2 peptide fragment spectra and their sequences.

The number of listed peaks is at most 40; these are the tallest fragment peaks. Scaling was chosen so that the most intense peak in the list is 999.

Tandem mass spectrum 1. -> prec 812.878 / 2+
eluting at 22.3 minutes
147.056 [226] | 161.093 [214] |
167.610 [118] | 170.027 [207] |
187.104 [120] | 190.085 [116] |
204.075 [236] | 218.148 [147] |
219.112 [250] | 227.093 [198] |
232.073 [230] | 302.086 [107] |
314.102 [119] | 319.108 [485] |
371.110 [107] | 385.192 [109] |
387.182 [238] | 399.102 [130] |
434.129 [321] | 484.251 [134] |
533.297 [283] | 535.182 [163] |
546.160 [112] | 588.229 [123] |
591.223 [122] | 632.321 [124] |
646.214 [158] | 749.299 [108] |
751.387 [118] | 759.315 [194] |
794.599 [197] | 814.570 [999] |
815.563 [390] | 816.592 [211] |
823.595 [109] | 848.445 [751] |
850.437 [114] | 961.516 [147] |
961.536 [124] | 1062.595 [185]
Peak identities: 218.148 -> y(2) +AK; 533.297 -> y(5) +SVE; 751.387 -> y(7) +AF; 848.445 -> y(8) +P; 961.536 -> y(9) +L; 1062.595 -> y(10) +T; 232.073 -> b(2) +C[+71.0371]G; 319.108 -> b(3) +S; 434.129 -> b(4) +D; 646.214 -> b(6)-H2O; 147.056 -> a(1); 204.075 -> a(2); 387.182 -> int SVEA
Interpretation: C[+71.0371]GSDETLPAFSVEAK - probable
Measured neutral mass: 1623.741 Da

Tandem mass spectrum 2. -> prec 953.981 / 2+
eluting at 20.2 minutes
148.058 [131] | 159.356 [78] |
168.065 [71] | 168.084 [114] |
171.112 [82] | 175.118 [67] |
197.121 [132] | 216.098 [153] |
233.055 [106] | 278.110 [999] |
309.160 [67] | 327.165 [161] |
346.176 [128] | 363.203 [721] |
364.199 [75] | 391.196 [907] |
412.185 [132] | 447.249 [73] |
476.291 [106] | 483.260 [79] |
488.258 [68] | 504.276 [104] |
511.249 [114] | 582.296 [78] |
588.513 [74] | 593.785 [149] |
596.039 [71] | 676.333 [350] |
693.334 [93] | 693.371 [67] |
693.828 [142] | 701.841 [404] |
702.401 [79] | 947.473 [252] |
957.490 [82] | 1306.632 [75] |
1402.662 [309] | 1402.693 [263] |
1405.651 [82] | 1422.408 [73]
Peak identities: 175.118 -> y(1) +R; 947.473 -> y(9); 1402.662 -> y(13); 701.841 -> y(13)²⁺; 278.110 -> b(3) +GGY; 391.196 -> b(4) +I; 504.276 -> b(5) +I; 593.785 -> y(11)-H2O²⁺; 693.334 -> y(13)-NH3²⁺; 363.203 -> a(4); 327.165 -> int PTQ
Interpretation: GGYIIPTQEPDVTTTASR selected as M+1 - probable
Matched intensity: 57%; Measured neutral mass: 1905.947 Da (M+1 peak); Order not fixed by the main ion series: G1-Y3, P6-E9, P10-S17

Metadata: Experimental condition: treatment: no microcystin-LR. Proteins were proteolysed with trypsin.